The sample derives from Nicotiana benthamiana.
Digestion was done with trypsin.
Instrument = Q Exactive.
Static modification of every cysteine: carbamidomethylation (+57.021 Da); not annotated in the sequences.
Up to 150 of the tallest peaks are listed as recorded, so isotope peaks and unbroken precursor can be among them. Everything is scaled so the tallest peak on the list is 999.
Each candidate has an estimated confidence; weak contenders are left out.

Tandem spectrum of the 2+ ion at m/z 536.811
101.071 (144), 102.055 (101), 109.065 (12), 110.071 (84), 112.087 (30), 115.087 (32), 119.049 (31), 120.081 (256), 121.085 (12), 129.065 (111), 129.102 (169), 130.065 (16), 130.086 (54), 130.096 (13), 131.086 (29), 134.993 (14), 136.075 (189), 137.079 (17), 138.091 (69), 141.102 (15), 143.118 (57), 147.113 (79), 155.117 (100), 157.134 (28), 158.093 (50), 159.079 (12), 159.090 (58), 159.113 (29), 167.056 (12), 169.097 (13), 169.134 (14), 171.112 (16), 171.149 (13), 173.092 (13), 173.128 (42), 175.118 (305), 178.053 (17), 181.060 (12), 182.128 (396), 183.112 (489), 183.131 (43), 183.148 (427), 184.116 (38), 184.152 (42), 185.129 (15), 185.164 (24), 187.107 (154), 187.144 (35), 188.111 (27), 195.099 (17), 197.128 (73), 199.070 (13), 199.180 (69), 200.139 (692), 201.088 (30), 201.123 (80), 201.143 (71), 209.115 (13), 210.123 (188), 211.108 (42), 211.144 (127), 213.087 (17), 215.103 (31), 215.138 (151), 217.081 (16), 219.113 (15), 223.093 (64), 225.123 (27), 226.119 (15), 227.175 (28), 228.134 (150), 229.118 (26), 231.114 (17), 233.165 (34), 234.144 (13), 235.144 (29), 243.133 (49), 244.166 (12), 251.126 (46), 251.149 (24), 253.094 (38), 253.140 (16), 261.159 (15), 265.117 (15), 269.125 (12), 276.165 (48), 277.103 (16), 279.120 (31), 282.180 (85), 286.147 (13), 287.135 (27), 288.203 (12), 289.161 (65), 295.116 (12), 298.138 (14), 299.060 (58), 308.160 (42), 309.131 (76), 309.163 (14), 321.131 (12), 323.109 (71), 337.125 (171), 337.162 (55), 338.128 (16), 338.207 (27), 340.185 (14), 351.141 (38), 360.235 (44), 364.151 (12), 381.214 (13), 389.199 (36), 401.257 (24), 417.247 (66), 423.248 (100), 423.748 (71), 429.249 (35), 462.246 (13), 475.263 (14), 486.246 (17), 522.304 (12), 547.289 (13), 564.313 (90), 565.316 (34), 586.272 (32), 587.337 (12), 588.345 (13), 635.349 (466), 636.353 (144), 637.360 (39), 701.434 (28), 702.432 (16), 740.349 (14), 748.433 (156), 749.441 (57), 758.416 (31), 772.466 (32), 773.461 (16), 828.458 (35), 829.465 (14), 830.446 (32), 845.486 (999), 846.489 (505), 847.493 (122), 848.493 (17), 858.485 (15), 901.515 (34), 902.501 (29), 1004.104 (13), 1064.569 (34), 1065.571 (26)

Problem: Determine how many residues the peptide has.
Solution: 9 residues in total.

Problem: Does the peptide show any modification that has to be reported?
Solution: No modification to report.

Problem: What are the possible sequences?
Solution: QVPIAFLER 99%

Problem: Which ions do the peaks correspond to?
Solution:
| m/z | ion |
|---|---|
| 175.118 | y1 |
| 417.247 | y3 |
| 564.313 | y4 |
| 635.349 | y5 |
| 748.433 | y6 |
| 845.486 | y7 |
| 423.248 | y7++ |
| 228.134 | b2 |
| 158.093 | y1-NH3 |
| 286.147 | y2-H2O |
| 287.135 | y2-NH3 |
| 547.289 | y4-NH3 |
| 828.458 | y7-NH3 |
| 210.123 | b2-H2O |
| 211.108 | b2-NH3 |
| 308.160 | b3-NH3 |
| 101.071 | a1 |
| 200.139 | a2 |
| 157.134 | int IA-CO |
| 169.134 | int VP-CO |
| 183.148 | int PI-CO |
| 185.129 | int IA |
| 197.128 | int VP |
| 211.144 | int PI |
| 215.138 | int LE-CO |
| 219.113 | int AF |
| 225.123 | int LE-H2O |
| 233.165 | int FL-CO |
| 243.133 | int LE |
| 261.159 | int FL |
| 282.180 | int PIA |
| 429.249 | int PIAF |
| 102.055 | imm(E) |
| 112.087 | imm(R-NH3) |
| 120.081 | imm(F) |
| 121.085 | imm(F) iso1 |
| 184.152 | int PI-CO iso1 |
| 201.143 | a2 iso1 |
| 309.163 | b3-NH3 iso1 |
| 423.748 | y7++ iso1 |
| 565.316 | y4 iso1 |
| 636.353 | y5 iso1 |
| 637.360 | y5 iso2 |
| 749.441 | y6 iso1 |
| 829.465 | y7-NH3 iso1 |
| 846.489 | y7 iso1 |
| 847.493 | y7 iso2 |
| 848.493 | y7 iso3 |

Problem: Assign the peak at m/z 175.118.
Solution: It is y1 at m/z 175.118: the last residue (R), charge 1+.

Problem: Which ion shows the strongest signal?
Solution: The peak at m/z 845.486 is assigned to y7, which represents the last 7 residues (PIAFLER), charge 1+.

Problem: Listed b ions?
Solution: b2.